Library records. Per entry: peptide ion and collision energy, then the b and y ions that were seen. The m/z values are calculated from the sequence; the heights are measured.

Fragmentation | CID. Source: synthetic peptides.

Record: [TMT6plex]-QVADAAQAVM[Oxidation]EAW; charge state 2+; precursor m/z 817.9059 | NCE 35
[
276.134 : 2% [y2]
358.229 : 2% [b1]
405.177 : 2% [y3]
457.297 : 7% [b2]
528.334 : 9% [b3]
552.212 : 20% [y4]
643.361 : 9% [b4]
651.281 : 20% [y5]
714.398 : 15% [b5]
722.318 : 17% [y6]
785.435 : 59% [b6]
850.376 : 13% [y7]
913.494 : 37% [b7]
921.413 : 9% [y8]
984.531 : 28% [b8]
992.451 : 4% [y9]
1083.600 : 100% [b9]
1107.478 : 6% [y10]
1178.515 : 4% [y11]
1230.635 : 9% [b10]
1277.583 : 2% [y12]
1359.678 : 6% [b11]
1430.715 : 2% [b12]
]

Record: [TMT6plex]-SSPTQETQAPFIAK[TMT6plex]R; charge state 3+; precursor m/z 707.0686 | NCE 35
[
302.211 : 2% [y3++]
317.202 : 10% [b1]
358.753 : 5% [y4++]
404.234 : 26% [b2]
432.287 : 1% [y5++]
480.813 : 72% [y6++]
501.287 : 1% [b3]
516.332 : 14% [y7++]
532.377 : 4% [y2]
580.361 : 13% [y8++]
602.335 : 24% [b4]
603.414 : 17% [y3]
630.885 : 44% [y9++]
695.406 : 8% [y10++]
716.498 : 5% [y4]
730.393 : 27% [b5]
759.435 : 8% [y11++]
809.959 : 4% [y12++]
858.486 : 59% [y13++]
859.436 : 57% [b6]
863.566 : 8% [y5]
902.002 : 22% [y14++]
960.484 : 100% [b7]
973.043 : 36% [b14++]
1031.656 : 23% [y7]
1088.542 : 14% [b8]
1159.579 : 26% [b9]
1256.632 : 1% [b10]
1260.763 : 5% [y9]
1389.805 : 2% [y10]
1403.700 : 1% [b11]
1517.864 : 1% [y11]
1587.822 : 1% [b13]
]

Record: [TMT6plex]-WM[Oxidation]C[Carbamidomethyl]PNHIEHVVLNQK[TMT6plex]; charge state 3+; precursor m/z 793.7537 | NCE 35
[
366.234 : 2% [y4++]
376.276 : 20% [y1]
504.334 : 17% [y2]
533.832 : 15% [y7++]
536.239 : 15% [b6++]
592.781 : 11% [b7++]
598.353 : 7% [y8++]
618.377 : 43% [y3]
654.896 : 7% [y9++]
657.302 : 33% [b8++]
723.316 : 9% [b3]
723.425 : 4% [y10++]
725.831 : 74% [b9++]
731.461 : 52% [y4]
775.366 : 100% [b10++]
824.900 : 63% [b11++]
828.973 : 4% [y12++]
830.530 : 85% [y5]
881.442 : 33% [b12++]
908.988 : 2% [y13++]
929.598 : 33% [y6]
934.411 : 4% [b5]
938.463 : 7% [b13++]
982.506 : 11% [y14++]
1002.493 : 9% [b14++]
1066.657 : 15% [y7]
1071.470 : 11% [b6]
1184.554 : 7% [b7]
1195.700 : 13% [y8]
1308.784 : 2% [y9]
1313.597 : 11% [b8]
]

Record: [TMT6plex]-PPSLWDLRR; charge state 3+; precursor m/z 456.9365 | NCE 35
[
166.114 : 1% [y2++]
175.119 : 26% [y1]
222.656 : 100% [y3++]
280.169 : 4% [y4++]
331.220 : 2% [y2]
373.209 : 10% [y5++]
429.751 : 5% [y6++]
444.304 : 6% [y3]
473.267 : 4% [y7++]
511.308 : 18% [b3]
521.793 : 6% [y8++]
559.331 : 7% [y4]
597.845 : 29% [b8++]
624.392 : 32% [b4]
745.410 : 2% [y5]
810.471 : 2% [b5]
925.498 : 46% [b6]
1038.582 : 2% [b7]
]

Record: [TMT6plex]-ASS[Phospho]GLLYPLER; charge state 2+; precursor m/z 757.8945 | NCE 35
[
301.207 : 12% [b1]
304.162 : 2% [y2]
388.239 : 7% [b2]
514.298 : 100% [y4]
555.238 : 3% [b3]
564.278 : 2% [y9++]
677.362 : 67% [y5]
725.343 : 76% [b5]
790.446 : 34% [y6]
838.427 : 49% [b6]
903.530 : 35% [y7]
960.551 : 86% [y8]
1001.491 : 65% [b7]
1098.543 : 3% [b8]
1127.550 : 4% [y9]
1211.627 : 3% [b9]
1214.582 : 3% [y10]
1340.670 : 11% [b10]
]

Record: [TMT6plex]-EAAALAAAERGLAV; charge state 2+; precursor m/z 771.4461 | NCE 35
[
358.208 : 2% [y7++]
359.229 : 44% [y4]
393.727 : 1% [y8++]
429.246 : 3% [y9++]
430.250 : 43% [b2]
501.287 : 52% [b3]
515.330 : 36% [y5]
556.825 : 4% [y12++]
572.324 : 84% [b4]
592.335 : 57% [b10++]
620.846 : 25% [b11++]
644.373 : 11% [y6]
677.388 : 83% [b12++]
685.408 : 75% [b5]
712.907 : 100% [b13++]
715.410 : 29% [y7]
756.445 : 60% [b6]
786.447 : 41% [y8]
827.482 : 48% [b7]
857.484 : 80% [y9]
898.520 : 32% [b8]
970.568 : 52% [y10]
1027.562 : 35% [b9]
1041.605 : 60% [y11]
1112.642 : 47% [y12]
1183.663 : 63% [b10]
1240.685 : 1% [b11]
]